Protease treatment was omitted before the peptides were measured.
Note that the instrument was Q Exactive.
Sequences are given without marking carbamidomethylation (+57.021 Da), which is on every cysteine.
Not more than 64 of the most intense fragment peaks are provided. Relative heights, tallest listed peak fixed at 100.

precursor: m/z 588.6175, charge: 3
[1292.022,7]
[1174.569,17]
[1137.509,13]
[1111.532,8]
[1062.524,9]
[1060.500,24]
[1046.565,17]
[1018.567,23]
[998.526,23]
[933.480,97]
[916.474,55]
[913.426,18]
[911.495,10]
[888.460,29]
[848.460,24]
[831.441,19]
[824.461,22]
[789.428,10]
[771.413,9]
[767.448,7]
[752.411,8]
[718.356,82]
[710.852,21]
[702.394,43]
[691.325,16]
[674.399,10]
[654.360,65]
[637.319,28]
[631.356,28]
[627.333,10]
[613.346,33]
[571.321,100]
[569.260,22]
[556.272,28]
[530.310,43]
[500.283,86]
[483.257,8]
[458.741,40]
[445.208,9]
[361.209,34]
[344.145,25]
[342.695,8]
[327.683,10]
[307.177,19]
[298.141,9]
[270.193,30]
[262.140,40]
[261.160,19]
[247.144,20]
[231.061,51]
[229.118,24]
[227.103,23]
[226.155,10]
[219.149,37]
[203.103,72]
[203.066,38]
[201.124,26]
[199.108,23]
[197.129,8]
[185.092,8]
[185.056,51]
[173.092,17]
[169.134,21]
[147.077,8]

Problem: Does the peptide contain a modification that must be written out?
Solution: No, none.

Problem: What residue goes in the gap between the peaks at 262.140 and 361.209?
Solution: A difference of 99.069 is observed; it matches valine (V), residue mass 99.068.

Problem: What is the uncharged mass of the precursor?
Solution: 1762.831 Da. Working: subtract the proton mass 1.00728 from the m/z, then multiply by 3.

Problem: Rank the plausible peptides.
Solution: DDLFVEEPKTNDVKD (firm)

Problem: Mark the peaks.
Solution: 916.47 (y8), 231.06 (b2), 458.74 (y8 2+), 262.14 (y2), 203.07 (a2), 361.21 (y3), 637.32 (y11 2+), 556.27 (int. PKTND), 344.15 (b3), 710.85 (y12 2+), 1174.57 (b10), 691.33 (y6)

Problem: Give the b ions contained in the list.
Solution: b2, b3 and b10.

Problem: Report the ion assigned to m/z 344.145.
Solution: The ion at m/z 344.145 is b3, corresponding to the first 3 residues (DDL), charge 1+.

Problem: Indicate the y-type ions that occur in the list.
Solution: y2, y3, y6, y8, y11 and y12.